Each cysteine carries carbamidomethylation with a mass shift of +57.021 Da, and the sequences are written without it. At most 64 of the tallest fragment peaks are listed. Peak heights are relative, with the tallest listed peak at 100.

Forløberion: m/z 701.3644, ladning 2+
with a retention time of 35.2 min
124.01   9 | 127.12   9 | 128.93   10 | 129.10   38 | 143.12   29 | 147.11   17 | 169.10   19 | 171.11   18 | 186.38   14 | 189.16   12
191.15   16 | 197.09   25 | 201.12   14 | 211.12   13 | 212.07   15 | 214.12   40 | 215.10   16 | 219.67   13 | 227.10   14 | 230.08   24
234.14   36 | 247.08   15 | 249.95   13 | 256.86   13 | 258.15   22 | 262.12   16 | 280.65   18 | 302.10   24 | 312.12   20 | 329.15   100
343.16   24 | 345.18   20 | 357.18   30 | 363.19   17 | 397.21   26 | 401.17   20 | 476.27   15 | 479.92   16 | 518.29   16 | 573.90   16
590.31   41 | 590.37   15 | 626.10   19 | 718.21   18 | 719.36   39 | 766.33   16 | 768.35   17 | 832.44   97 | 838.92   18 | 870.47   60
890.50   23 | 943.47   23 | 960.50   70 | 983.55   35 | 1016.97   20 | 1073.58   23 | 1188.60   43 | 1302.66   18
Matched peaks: y1 +K at 147.11; y2 +S at 234.14; y3 +E at 363.19; y4 +L at 476.27; y5 +N at 590.31; y6 +E at 719.36; y7 +L at 832.44; y8 +Q at 960.50; y9 +L at 1073.58; y10 +D at 1188.60; y11 +N at 1302.66; b2 +VN at 214.12; b3 +D at 329.15; y1-18 at 129.10; y3-18 at 345.18; y8-17 at 943.47; b2-17 at 197.09; b3-17 at 312.12; internal-ND at 230.08; internal-NDL at 343.16; internal-DLQ at 357.18
Proposed peptide: VNDLQLENLESK
Estimated probability: 99%
Elemental formula: C59H100N16O23
Share of listed intensity explained: 53%
Cleavages seen: 11 of 11
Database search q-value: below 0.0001
Measured neutral mass: 1400.714 Da

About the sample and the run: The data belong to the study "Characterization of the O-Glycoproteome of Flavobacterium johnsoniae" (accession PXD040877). Source organism: Flavobacterium johnsoniae UW101. Sample conditions: strain: UW101; extract: SDS-PAGE gel bands, trypsin digest. Enzyme used for proteolysis: trypsin. Instrument | Orbitrap Fusion Lumos.